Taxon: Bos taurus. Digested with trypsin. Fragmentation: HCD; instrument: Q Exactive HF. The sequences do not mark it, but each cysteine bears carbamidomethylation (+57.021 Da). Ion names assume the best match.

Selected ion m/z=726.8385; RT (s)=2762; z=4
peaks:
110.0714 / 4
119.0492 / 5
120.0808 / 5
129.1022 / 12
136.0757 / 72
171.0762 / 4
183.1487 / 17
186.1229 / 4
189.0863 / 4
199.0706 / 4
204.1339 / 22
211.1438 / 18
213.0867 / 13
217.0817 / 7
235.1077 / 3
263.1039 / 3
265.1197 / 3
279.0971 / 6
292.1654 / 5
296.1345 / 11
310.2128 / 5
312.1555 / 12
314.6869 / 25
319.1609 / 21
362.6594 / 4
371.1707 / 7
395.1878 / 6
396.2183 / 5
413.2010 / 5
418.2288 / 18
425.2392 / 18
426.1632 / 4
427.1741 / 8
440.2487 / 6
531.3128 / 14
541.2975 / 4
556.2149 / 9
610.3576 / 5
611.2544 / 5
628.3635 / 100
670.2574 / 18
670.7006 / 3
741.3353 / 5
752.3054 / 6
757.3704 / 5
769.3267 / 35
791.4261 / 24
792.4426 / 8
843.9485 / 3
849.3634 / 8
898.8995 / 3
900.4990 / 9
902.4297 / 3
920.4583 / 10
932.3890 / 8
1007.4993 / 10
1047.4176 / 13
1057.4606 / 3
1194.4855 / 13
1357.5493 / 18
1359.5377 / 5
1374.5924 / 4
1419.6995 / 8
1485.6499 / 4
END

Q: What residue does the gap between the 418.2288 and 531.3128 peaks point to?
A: The difference is 113.0840, which corresponds to leucine or isoleucine (L/I), residue mass 113.0841.

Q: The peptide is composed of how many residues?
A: It has 25 residues.

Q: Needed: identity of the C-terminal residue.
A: Residue: lysine (K).

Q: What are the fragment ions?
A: y2 at 204.13 | y3 at 319.16 | y4 at 418.23 | y5 at 531.31 | y6 at 628.36 | y6^2 at 314.69 | y7 at 791.43 | y7^2 at 396.22 | y9 at 1007.50 | y13 at 1419.70 | b3 at 296.13 | b4 at 427.17 | b5 at 556.21 | b6 at 670.26 | b7 at 769.33 | b8 at 932.39 | b9 at 1047.42 | b10 at 1194.49 | b11 at 1357.55 | b12 at 1485.65 | b14^2 at 849.36 | b15^2 at 898.90 | b18^2 at 1057.46 | y1-18 at 129.10 | y2-18 at 186.12 | y6-18 at 610.36 | b7-17 at 752.31 | a7 at 741.34 | internal TS-18 at 171.08 | internal PL-28 at 183.15 | internal TS at 189.09 | internal SE-18 at 199.07 | internal PL at 211.14 | internal PD at 213.09 | internal SE at 217.08 | internal DF-28 at 235.11 | internal DF at 263.10 | internal YD at 279.10 | internal YK at 292.17 | internal PLV at 310.21 | internal PDV at 312.16 | internal PDVT at 413.20 | internal PLVD at 425.24 | internal YDF at 426.16 | internal KPDV at 440.25 | imm H at 110.07 | imm F at 120.08 | imm Y at 136.08

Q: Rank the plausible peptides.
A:
1. GTHMENVYDFYKPDVTSEYPLVDGK, probability 0.99